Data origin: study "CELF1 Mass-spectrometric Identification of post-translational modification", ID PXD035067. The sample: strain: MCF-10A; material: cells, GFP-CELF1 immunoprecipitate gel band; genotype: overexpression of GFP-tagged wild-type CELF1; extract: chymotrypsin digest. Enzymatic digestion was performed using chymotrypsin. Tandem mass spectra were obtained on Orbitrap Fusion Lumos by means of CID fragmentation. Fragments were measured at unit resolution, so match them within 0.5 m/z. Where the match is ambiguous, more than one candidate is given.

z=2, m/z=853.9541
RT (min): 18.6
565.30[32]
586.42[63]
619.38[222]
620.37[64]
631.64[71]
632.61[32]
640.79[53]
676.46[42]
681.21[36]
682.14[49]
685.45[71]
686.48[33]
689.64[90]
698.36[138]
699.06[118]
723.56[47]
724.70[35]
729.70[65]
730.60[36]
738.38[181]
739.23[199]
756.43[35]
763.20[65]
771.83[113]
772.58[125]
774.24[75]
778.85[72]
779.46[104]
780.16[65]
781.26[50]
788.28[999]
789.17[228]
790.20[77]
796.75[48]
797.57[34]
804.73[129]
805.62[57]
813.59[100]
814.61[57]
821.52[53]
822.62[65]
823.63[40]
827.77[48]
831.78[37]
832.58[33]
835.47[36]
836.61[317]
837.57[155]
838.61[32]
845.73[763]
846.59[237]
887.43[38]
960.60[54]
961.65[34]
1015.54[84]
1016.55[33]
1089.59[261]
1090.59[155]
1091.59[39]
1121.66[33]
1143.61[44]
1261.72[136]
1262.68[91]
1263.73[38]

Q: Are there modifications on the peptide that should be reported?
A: No.

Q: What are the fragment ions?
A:
  1121.66 y10
  586.42 b5
  685.45 b6
  813.59 b7
  960.60 b8
  1089.59 b9
  1261.72 b11
  788.28 b14^2
  686.48 b6 M+1
  814.61 b7 M+1
  961.65 b8 M+1
  1090.59 b9 M+1
  1262.68 b11 M+1

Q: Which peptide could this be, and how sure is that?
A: KTRAEVKFEGDTLVN
Certainty: 99%
Next best: -

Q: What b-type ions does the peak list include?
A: b5, b6, b7, b8, b9, b11 and b14.

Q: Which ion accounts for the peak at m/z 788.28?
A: mz=788.28; ion=b14^2; description=the first 14 residues (KTRAEVKFEGDTLV), charge 2+

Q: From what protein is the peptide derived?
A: Green fluorescent protein (GFP, P42212, Aequorea victoria), residues 107 to 121.